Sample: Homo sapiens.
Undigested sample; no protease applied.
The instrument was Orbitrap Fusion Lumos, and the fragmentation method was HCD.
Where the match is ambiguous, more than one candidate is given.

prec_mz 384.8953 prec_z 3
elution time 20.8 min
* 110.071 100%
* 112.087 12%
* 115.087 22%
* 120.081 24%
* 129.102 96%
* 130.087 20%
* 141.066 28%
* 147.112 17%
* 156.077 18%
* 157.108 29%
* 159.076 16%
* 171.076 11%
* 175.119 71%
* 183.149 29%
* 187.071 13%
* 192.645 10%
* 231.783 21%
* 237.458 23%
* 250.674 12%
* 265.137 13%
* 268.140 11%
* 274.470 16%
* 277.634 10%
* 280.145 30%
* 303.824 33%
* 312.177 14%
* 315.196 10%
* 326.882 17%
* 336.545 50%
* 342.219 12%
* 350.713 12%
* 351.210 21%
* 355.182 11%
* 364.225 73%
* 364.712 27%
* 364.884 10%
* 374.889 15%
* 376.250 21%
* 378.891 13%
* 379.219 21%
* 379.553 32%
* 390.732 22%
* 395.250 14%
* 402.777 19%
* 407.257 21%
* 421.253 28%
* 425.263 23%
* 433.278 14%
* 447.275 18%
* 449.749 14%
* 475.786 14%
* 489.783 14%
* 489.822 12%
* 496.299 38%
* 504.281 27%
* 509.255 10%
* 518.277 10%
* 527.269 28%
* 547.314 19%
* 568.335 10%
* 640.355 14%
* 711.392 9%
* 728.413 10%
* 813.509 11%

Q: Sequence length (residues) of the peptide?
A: It contains 10 residues.

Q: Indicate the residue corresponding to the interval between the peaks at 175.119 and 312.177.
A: Observed 137.058, residue mass 137.059, matched to histidine (H).

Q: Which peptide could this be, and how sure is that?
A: RRSGSLAIHR
Probability: 99%

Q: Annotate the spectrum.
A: Imm-H (110.071) | Imm-R-NH3 (112.087) | b2 2+ (157.108) | y1 (175.119) | y2 (312.177) | b7 2+ (364.712) | p-H2O 3+ (378.891) | p-NH3 3+ (379.219) | b8 2+ (421.253) | y3 (425.263) | b9 2+ (489.783) | y4 (496.299) | b5-NH3 (527.269) | b6-NH3 (640.355) | b7-NH3 (711.392) | b7 (728.413)

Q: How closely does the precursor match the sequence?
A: Referenced to the computed m/z of 384.8951, the error is +0.4 ppm.

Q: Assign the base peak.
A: The ion at m/z 110.071 is Imm-H, corresponding to the immonium ion of histidine.

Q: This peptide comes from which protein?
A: Zinc finger protein 689 (ZNF689, Q96CS4), residues 383 to 392.

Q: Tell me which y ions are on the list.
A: y1, y2, y3 and y4.